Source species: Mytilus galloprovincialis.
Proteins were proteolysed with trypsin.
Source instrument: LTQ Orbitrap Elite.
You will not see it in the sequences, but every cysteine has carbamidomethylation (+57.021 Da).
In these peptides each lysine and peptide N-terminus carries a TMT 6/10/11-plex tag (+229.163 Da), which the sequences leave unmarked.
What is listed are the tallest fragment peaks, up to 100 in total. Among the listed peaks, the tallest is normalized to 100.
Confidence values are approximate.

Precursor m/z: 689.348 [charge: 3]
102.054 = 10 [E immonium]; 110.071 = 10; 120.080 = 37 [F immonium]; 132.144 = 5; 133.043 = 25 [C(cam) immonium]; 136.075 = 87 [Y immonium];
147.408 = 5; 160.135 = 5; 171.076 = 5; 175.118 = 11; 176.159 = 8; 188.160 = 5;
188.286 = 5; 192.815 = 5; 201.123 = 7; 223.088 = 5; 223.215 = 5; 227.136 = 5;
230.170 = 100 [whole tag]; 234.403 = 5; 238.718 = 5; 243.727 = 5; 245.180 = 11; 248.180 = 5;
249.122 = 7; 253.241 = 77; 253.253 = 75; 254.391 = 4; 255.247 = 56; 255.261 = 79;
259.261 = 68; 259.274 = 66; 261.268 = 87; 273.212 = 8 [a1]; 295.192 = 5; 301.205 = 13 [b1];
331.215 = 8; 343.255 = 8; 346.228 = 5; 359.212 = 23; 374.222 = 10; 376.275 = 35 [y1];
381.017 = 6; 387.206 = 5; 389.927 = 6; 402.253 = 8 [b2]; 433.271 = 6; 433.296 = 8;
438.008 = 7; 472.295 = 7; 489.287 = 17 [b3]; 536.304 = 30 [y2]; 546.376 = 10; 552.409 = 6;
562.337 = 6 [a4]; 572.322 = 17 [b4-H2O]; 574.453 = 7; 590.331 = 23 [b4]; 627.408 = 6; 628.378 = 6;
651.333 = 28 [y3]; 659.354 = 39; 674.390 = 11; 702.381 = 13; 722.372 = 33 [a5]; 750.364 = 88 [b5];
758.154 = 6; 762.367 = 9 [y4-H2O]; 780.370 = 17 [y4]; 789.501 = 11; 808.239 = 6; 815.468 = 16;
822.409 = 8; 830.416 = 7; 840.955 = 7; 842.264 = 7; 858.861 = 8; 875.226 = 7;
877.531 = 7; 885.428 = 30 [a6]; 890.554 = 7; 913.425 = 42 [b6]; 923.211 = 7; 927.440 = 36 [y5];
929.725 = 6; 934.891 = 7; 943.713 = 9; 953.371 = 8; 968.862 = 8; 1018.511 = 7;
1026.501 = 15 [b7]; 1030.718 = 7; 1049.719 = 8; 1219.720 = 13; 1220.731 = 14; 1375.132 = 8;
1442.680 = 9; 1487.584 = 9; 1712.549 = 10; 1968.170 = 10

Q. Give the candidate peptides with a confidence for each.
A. ATSTCYLIFEDCK (near certain)